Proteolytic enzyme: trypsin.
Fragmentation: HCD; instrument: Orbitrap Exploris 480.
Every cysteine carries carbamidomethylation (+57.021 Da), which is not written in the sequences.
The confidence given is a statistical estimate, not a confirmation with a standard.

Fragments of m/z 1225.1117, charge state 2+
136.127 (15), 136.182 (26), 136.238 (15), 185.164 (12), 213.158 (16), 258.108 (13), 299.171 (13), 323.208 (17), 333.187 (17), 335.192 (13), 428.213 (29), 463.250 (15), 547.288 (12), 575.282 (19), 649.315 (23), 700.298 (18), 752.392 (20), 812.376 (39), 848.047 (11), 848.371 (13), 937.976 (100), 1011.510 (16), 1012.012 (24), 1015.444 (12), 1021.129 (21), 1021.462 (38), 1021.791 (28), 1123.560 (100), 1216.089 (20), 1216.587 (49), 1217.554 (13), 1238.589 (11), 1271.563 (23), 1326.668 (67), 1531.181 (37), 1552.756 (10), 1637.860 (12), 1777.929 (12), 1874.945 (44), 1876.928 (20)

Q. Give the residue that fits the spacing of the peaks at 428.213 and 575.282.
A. The peaks are 147.069 apart, matching phenylalanine (F) with residue mass 147.068.

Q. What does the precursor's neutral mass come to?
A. 2448.209 Da, which is the difference m/z − 1.00728 multiplied by 2.

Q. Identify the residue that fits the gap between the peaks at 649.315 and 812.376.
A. The residue matching the gap of 163.061 is tyrosine (Y), residue mass 163.063.

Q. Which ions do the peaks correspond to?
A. 335.192 -> y3, 463.250 -> y4, 649.315 -> y6, 812.376 -> y7, 1123.560 -> y10, 1238.589 -> y11, 1552.756 -> y14, 1874.945 -> y17, 937.976 -> y17++, 1011.510 -> y18++, 299.171 -> b3, 428.213 -> b4, 575.282 -> b5, 1326.668 -> b12, 1637.860 -> b15, 547.288 -> a5, 258.108 -> int(QE), 323.208 -> int(PPK), 1012.012 -> y18++ 13C

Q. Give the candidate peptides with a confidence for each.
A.
1. GLQEFPPKSNLDPTIYGEQTSK	0.99